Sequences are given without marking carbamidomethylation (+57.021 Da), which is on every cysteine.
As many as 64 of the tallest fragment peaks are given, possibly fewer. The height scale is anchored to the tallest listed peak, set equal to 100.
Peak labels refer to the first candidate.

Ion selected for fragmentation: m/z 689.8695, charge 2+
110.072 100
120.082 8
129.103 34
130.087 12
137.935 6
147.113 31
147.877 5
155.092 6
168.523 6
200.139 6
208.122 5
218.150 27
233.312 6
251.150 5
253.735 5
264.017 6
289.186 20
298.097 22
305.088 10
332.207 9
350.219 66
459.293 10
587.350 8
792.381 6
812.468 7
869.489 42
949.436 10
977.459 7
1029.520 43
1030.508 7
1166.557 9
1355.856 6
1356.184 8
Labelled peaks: {"imm(H)": 110.072, "y1-H2O": 129.103, "y1-NH3": 130.087, "y1": 147.113, "y2-H2O": 200.139, "y2": 218.150, "LH internal": 251.150, "y3": 289.186, "HC internal": 298.097, "b3-H2O": 332.207, "b3": 350.219, "y5": 459.293, "y7": 587.350, "b7": 792.381, "y9": 812.468, "y10": 869.489, "b10": 977.459, "y11": 1029.520, "y12": 1166.557}
Best hit: VLHCGPQGAGLAAK (firm)
PTMs: only the fixed ones
Formula: C59H99N19O17S
Theoretical neutral mass: 1377.7187 Da
Error: +4.2 ppm
Protein match: 3-hydroxyisobutyrate dehydrogenase (SMACR_04681, A0A8S8ZUH6)
Organism: Sordaria macrospora
Order taken from the database: V1-L2, P6-Q7, G8-A9

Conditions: Organism of origin: Sordaria macrospora. Sample details: genotype: wild type; medium: SWG medium. Digestion of the proteins employed trypsin. Recorded with HCD fragmentation (instrument: Q Exactive HF).